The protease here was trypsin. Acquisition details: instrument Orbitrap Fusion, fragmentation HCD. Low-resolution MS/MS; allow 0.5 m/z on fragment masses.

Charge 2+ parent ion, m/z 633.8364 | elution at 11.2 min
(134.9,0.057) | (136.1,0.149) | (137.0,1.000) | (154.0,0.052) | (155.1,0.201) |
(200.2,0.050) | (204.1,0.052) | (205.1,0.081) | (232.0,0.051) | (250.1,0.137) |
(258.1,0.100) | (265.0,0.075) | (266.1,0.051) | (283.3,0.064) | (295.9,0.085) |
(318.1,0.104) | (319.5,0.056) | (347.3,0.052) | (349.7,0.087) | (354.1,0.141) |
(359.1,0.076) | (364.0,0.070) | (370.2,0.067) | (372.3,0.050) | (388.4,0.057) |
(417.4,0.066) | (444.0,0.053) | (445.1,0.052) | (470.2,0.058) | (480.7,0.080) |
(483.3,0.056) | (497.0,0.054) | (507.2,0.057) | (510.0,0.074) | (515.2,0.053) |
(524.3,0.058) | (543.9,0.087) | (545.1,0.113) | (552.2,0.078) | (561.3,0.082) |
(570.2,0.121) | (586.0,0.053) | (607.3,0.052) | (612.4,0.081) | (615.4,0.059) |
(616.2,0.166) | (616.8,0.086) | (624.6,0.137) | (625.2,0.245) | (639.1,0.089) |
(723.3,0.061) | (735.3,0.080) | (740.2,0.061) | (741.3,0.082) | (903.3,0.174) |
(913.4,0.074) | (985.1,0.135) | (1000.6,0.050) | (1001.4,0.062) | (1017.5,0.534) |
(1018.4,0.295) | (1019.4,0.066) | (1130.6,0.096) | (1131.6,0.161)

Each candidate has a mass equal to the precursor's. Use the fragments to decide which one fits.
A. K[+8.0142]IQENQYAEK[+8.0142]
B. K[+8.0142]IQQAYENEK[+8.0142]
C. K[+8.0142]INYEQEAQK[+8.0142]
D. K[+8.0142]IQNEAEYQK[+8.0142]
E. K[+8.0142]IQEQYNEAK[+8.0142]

Answer: C
Matched b and y ion counts: 6 for A, 6 for B, 11 for C, 7 for D and 7 for E.

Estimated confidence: 0.99
Fragment annotation: y_1-H2O = 137.0, y_8 = 1017.5, y_8 13C = 1018.4, y_1 = 155.1, y_7 = 903.3, Imm-Y = 136.1, y_3 = 354.1, b_2 = 250.1, precursor-H2O(2+) = 624.6, y_9 = 1130.6, y_2-H2O = 265.0, b_7 = 913.4, y_6-NH3 = 723.3, y_4 = 483.3, b_3-NH3 = 347.3, b_2-H2O = 232.0